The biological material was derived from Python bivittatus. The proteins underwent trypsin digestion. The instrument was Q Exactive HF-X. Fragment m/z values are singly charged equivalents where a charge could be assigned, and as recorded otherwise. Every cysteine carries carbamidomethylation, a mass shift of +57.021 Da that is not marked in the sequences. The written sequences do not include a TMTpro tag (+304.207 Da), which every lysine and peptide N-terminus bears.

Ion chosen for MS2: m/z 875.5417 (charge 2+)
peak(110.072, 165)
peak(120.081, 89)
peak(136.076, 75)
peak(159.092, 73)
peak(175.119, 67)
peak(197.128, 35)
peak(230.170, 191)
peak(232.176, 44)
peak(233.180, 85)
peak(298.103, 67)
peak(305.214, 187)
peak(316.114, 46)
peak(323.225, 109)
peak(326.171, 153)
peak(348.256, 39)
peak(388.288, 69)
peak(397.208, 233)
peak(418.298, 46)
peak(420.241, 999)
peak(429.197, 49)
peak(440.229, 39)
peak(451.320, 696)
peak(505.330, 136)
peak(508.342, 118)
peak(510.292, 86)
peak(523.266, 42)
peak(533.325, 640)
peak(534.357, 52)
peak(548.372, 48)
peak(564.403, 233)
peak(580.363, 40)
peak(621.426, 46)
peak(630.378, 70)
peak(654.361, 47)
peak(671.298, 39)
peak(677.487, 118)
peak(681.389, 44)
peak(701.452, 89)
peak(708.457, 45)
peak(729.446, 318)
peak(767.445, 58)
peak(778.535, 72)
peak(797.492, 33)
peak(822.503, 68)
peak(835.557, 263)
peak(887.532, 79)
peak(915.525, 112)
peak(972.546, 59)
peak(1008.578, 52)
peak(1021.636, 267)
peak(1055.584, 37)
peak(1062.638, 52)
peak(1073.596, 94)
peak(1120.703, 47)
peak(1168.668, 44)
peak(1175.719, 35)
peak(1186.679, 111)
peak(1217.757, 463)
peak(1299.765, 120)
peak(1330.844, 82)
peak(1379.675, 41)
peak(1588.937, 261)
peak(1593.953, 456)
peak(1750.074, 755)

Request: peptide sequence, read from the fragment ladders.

Precursor m/z = 875.5417, charge = 2+, neutral mass = 1749.069 Da.

Starting from water plus a proton (19.018), the y series reads from the C-terminus:
y1 451.320: +432.302 = K(+304.21)
y2 564.403: +113.083 = L/I
y3 677.487: +113.084 = L/I
y4 778.535: +101.048 = T
y5 835.557: +57.022 = G
y6 1021.636: +186.079 = W
y7 1120.703: +99.067 = V
y8 1217.757: +97.054 = P
y9 1330.844: +113.087 = L/I
What is left from the last y ion to MH+: 419.23 = D with the terminal +304.21

The b series is read from the N-terminus and starts from a proton (1.007):
b1 420.241: +419.234 = D with the terminal +304.21
b2 533.325: +113.084 = L/I
b3 630.378: +97.053 = P
b4 729.446: +99.068 = V
b5 915.525: +186.079 = W
b6 972.546: +57.021 = G
b7 1073.596: +101.050 = T
b8 1186.679: +113.083 = L/I
b9 1299.765: +113.086 = L/I
The whole peptide (MH+ - H2O) lies 432.30 above the last b ion, matching K(+304.21)

Match = DIPVWGTLIK, mass (calc.) = 1749.069 Da. The masses do not tell L from I, so that choice is not read from the ladders.

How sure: 99%
Fragment assignments: imm W at 159.092; internal PV at 197.128; whole tag at 305.214; b1 at 420.241; internal PVWG at 440.229; y1 at 451.320; a2 at 505.330; b2 at 533.325; y2 at 564.403; b3 at 630.378; internal PVWGTL at 654.361; y3 at 677.487; a4 at 701.452; b4 at 729.446; y4 at 778.535; y5 at 835.557; a5 at 887.532; b5 at 915.525; b6 at 972.546; y6 at 1021.636; b7-H2O at 1055.584; b7 at 1073.596; y7 at 1120.703; b8-H2O at 1168.668; b8 at 1186.679; y8 at 1217.757; b9 at 1299.765; y9 at 1330.844; prec at 1750.074